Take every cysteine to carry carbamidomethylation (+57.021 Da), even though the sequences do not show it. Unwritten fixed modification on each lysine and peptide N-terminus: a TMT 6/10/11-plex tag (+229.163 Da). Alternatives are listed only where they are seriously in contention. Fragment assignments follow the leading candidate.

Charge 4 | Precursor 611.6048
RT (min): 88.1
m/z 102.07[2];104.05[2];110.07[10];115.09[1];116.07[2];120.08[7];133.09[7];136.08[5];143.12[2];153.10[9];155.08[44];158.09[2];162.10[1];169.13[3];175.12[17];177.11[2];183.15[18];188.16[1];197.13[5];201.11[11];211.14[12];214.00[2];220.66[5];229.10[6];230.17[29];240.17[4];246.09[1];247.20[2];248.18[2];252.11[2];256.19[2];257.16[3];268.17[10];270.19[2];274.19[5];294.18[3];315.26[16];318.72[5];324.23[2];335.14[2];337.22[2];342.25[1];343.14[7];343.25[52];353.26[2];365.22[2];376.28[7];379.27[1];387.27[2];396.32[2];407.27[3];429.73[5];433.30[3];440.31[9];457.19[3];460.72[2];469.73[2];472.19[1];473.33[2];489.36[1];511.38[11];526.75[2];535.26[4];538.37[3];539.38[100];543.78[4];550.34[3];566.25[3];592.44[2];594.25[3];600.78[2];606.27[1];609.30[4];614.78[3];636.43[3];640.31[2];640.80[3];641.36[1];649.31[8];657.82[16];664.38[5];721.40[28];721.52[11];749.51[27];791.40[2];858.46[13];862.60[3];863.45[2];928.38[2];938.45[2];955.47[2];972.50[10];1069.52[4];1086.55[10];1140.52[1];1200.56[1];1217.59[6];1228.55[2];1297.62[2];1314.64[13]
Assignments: M immonium = 104.05, H immonium = 110.07, Y immonium = 136.08, int(PG) = 155.08, y1-NH3 = 158.09, int(PV-CO) = 169.13, y1 = 175.12, int(PI-CO) = 183.15, int(PV) = 197.13, int(PM-CO) = 201.11, int(PI) = 211.14, int(PM) = 229.10, tag ion = 230.17, int(MN) = 246.09, int(NH) = 252.11, y2-NH3 = 257.16, int(LPG) = 268.17, y2 = 274.19, int(PVP) = 294.18, a1 = 315.26, int(PIL) = 324.23, int(GNY) = 335.14, int(PMN) = 343.14, b1 = 343.25, int(PGLP) = 365.22, y3 = 387.27, int(PVPI) = 407.27, y7^2 = 429.73, b2 = 440.31, int(PMNN) = 457.19, int(HGNY) = 472.19, a3 = 511.38, y9-NH3^2 = 535.26, b3 = 539.38, y9^2 = 543.78, y4 = 550.34, int(PMNNH) = 594.25, y10-NH3^2 = 600.78, y10^2 = 609.30, b4 = 636.43, y11-NH3^2 = 649.31, y11^2 = 657.82, y5 = 664.38, y6 = 721.40, a5 = 721.52, b5 = 749.51, y14^2 = 791.40, y7 = 858.46, b6 = 862.60, y8-NH3 = 955.47, y8 = 972.50, y9-NH3 = 1069.52, y9 = 1086.55, y10-NH3 = 1200.56, y10 = 1217.59, y11-NH3 = 1297.62, y11 = 1314.64
Rank 1: IPVPILPGLPMNNHGNYIVR, 0.99
Mods: only the fixed ones | Chemical formula: C110[13C]4H184N29[15N]O27S | Backbone bonds with an ion: 17 of 19 | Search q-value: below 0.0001 | Source protein: Electron transfer flavoprotein-ubiquinone oxidoreductase, mitochondrial (Etfdh, Q921G7) | Taxon: Mus musculus | Residues whose order the peaks leave open: P7-L9

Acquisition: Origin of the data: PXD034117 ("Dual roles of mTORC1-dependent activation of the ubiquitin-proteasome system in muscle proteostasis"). The sample was taken from Mus musculus. Sample details: material: skeletal muscle. Digest: trypsin. Data were collected on Q Exactive HF.